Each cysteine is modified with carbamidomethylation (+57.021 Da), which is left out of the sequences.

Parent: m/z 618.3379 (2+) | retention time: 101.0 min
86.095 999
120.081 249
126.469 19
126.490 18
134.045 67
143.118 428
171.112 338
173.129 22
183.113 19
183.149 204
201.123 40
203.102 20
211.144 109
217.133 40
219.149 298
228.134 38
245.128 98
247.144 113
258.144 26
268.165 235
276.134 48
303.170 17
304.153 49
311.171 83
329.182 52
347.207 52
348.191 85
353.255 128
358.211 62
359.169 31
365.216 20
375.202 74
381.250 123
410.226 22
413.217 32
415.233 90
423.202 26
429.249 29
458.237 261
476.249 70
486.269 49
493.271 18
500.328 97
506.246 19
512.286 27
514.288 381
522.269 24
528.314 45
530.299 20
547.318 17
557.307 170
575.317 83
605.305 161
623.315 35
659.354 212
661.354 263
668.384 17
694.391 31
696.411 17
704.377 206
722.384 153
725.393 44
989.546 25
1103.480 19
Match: FVTVGAFPIGID, 0.99
Matched intensity: 77%
Organism: Sordaria macrospora
Termini: one end was not made by the enzyme
Stretches of unproven order: F1-V2, V4-A6, P8-I9
Marked peaks: {"86.10": "immonium L/I", "120.08": "immonium F", "134.05": "y1", "143.12": "internal IG-CO", "171.11": "internal IG", "173.13": "internal VT-CO", "183.11": "internal VT-H2O", "183.15": "internal PI-CO", "201.12": "internal VT", "211.14": "internal PI", "217.13": "internal FP-CO", "219.15": "a2", "228.13": "internal VGA", "245.13": "internal FP", "247.14": "b2", "258.14": "internal TVG", "268.17": "internal PIG", "276.13": "internal GAF", "304.15": "y3", "329.18": "internal TVGA", "348.19": "b3", "358.21": "internal FPI", "375.20": "internal VGAF", "381.25": "internal PIGI", "415.23": "internal FPIG", "429.25": "b4-H2O", "486.27": "b5-H2O", "514.29": "y5", "557.31": "b6-H2O", "575.32": "b6", "661.35": "y6", "694.39": "a7", "704.38": "b7-H2O", "722.38": "b7", "989.55": "b10"}

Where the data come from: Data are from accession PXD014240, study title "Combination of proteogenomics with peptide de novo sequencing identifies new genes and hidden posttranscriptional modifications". Species of origin: Sordaria macrospora. The sample: strain: R19027 (wild type); genotype: wild type; genome: PRJNA391581; material: mycelium; time: 7 days; medium: BMM liquid medium; method: trypsin digestion, pH 8. The digestion used trypsin.